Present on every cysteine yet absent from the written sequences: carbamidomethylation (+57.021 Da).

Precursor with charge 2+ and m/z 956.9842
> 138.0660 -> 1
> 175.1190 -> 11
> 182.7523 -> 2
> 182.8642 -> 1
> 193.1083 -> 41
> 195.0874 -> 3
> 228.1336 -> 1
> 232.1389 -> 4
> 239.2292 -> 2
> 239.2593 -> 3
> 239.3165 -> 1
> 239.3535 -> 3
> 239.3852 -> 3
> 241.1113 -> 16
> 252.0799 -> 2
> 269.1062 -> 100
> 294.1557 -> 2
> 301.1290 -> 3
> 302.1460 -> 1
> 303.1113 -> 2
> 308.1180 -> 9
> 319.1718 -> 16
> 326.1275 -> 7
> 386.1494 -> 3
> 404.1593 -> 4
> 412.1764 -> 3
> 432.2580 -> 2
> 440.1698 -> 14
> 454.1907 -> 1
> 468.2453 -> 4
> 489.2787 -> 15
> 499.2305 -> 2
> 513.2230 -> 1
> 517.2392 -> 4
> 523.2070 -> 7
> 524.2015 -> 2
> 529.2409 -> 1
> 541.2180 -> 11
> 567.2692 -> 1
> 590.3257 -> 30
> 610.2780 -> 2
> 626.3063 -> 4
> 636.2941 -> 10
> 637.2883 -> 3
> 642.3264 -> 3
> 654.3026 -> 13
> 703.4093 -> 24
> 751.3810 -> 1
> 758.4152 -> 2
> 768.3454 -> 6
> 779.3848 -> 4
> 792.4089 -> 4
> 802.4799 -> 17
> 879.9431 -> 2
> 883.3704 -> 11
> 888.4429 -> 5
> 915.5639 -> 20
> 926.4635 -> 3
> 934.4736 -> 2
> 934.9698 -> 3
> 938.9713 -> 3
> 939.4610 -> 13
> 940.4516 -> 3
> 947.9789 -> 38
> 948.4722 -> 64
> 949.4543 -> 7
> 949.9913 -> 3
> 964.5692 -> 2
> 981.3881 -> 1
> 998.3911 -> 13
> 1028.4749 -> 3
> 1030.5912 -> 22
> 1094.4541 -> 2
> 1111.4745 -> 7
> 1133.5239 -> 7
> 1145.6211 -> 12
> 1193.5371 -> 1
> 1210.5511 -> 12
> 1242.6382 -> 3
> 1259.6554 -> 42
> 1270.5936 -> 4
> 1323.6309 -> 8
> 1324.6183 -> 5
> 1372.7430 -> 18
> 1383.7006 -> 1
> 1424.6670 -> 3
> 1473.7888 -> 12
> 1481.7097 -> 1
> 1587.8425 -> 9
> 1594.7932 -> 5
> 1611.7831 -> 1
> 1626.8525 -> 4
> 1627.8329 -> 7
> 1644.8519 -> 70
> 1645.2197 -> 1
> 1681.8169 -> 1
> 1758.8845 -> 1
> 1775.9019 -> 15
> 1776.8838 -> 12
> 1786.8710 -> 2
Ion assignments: 175.1190 (y1+ +R), 232.1389 (y2+ +G), 319.1718 (y3+ +S), 432.2580 (y4+ +I), 489.2787 (y5+ +G), 590.3257 (y6+ +T), 703.4093 (y7+ +I), 802.4799 (y8+ +V), 915.5639 (y9+ +I), 1030.5912 (y10+ +D), 1145.6211 (y11+ +D), 1259.6554 (y12+ +N), 1372.7430 (y13+ +I), 1473.7888 (y14+ +T), 1587.8425 (y15+ +N), 1644.8519 (y16+ +G), 1775.9019 (y17+ +M), 888.4429 (y17++), 269.1062 (b2+ +HM), 326.1275 (b3+ +G), 440.1698 (b4+ +N), 541.2180 (b5+ +T), 654.3026 (b6+ +I), 768.3454 (b7+ +N), 883.3704 (b8+ +D), 998.3911 (b9+ +D), 1111.4745 (b10+ +I), 1210.5511 (b11+ +V), 1323.6309 (b12+ +I), 1424.6670 (b13+ +T), 1481.7097 (b14+ +G), 1594.7932 (b15+ +I), 1681.8169 (b16+ +S), 302.1460 (y3-NH3+), 1242.6382 (y12-NH3+), 1626.8525 (y16-H2O+), 1627.8329 (y16-NH3+), 1758.8845 (y17-NH3+), 879.9431 (y17-NH3++), 308.1180 (b3-H2O+), 523.2070 (b5-H2O+), 636.2941 (b6-H2O+), 1094.4541 (b10-NH3+), 1193.5371 (b11-NH3+), 241.1113 (a2+), 412.1764 (a4+), 513.2230 (a5+), 626.3063 (a6+), 947.9789 (parent-H2O++), 948.4722 (parent-NH3++), 228.1336 (int(IN)), 303.1113 (int(MGN)), 404.1593 (int(MGNT))
Possible sequences: {"HMGNTINDDIVITGISGR": "confident"}
Modifications: none; Chemical formula: C79H133N25O28S; Cleavages seen: 17 of 17; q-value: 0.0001; Source protein: Fatty acid synthase (PSYICH_LOCUS15116, A0A9P0DBQ1); Location: 11-28; Species: Psylliodes chrysocephalus; Residues whose order the peaks leave open: none

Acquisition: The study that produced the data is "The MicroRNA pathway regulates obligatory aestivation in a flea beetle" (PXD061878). The sample under study is from Psylliodes chrysocephalus. Proteins were cut into peptides with trypsin. Setup: Q Exactive, HCD.